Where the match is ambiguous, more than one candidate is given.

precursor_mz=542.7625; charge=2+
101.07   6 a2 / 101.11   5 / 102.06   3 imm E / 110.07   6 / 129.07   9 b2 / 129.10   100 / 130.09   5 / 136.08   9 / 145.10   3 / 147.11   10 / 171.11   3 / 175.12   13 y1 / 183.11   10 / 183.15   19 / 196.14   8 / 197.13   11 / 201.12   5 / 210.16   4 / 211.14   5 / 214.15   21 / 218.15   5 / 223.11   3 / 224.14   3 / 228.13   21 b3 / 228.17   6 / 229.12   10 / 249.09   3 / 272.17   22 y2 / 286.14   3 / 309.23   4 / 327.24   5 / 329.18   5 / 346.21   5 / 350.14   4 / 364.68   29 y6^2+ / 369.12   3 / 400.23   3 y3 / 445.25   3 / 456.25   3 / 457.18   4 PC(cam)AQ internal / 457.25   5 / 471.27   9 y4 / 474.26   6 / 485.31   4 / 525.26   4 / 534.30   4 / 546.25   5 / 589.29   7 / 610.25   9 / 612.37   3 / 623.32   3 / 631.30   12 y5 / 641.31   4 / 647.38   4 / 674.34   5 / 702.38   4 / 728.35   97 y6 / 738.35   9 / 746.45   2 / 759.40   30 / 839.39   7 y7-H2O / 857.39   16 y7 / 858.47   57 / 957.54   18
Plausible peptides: {"GAVEPC(cam)AQPR": "almost certain"}
Chemical formula: C44H73N15O15S
Calculated mass: 1083.5131 Da
Mass error: -2.5 ppm
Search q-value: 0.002
Taxon: Mus musculus
Measured neutral mass: 1083.510 Da
Termini: one end was not made by the enzyme
Residues the ladder does not order: G1-A2

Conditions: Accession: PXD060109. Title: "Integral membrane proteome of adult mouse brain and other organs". Sampled organism(s): Mus musculus. The sample: genotype: wild type; material: kidney; extract: integral membrane fraction (carbonate-extracted); time: adult. Proteins were cut into peptides with trypsin.